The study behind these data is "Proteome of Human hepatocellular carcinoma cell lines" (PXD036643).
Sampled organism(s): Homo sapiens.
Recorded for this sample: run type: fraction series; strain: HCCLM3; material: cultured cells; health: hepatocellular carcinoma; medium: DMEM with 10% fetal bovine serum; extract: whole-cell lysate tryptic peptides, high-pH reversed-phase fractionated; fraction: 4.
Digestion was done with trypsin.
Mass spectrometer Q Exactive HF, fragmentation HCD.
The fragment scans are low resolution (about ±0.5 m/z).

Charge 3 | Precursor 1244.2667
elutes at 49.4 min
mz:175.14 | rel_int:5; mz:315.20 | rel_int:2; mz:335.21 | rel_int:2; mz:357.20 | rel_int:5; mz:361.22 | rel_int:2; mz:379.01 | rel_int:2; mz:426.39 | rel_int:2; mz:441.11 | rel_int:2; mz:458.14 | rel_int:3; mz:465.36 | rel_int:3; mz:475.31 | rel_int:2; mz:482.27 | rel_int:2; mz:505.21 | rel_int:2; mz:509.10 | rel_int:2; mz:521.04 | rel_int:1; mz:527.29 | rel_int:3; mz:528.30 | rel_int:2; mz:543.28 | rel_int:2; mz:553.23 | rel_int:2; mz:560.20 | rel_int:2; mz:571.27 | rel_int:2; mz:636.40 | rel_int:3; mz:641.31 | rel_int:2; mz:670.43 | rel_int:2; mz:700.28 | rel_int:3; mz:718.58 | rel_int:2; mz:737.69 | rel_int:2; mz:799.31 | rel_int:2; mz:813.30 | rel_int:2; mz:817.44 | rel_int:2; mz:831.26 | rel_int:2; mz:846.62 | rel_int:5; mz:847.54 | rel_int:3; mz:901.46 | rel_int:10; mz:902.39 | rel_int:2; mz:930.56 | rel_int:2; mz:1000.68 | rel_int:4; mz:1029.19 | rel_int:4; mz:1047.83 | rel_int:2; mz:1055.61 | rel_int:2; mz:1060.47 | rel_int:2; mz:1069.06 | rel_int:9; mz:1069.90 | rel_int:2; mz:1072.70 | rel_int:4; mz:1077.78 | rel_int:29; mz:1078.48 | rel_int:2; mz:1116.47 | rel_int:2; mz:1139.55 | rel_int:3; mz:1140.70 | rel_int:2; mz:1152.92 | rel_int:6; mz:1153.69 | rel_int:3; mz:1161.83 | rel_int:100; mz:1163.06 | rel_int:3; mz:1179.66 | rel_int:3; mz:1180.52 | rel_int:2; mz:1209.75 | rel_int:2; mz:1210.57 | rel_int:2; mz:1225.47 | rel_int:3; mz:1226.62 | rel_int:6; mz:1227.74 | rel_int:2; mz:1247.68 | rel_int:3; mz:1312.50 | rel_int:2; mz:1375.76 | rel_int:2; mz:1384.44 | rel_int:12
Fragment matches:
175.14 y1
482.27 y4
636.40 y6
846.62 y8
1072.70 y10
737.69 y14^2+
817.44 y15^2+
901.46 y17^2+
1000.68 y19^2+
1029.19 y20^2+
1077.78 y21^2+
1161.83 y23^2+
813.30 y24^3+
1247.68 y25^2+
1384.44 y28^2+
1225.47 y38^3+
465.36 y4-NH3
1055.61 y10-NH3
847.54 y8 isotope
Best match: GSGSSTSLSTVGSEGDPAPGPTPAC(cam)SASRPEPLPGPPIR, very likely
Monoisotopic mass: 3729.7904 Da
Mass error: -3.3 ppm
Cleavages seen: 16 of 38
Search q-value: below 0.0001
Protein: Pleckstrin homology domain-containing family G member 2 (PLEKHG2, Q9H7P9)
Protein's organism: Homo sapiens
Measured neutral mass: 3729.778 Da
Order taken from the database: S2-V11, G12-E14, P17-A18, P21-T22, P23-A24, S26-R29, P30-E31, P32-L33, P34-G35, P36-I38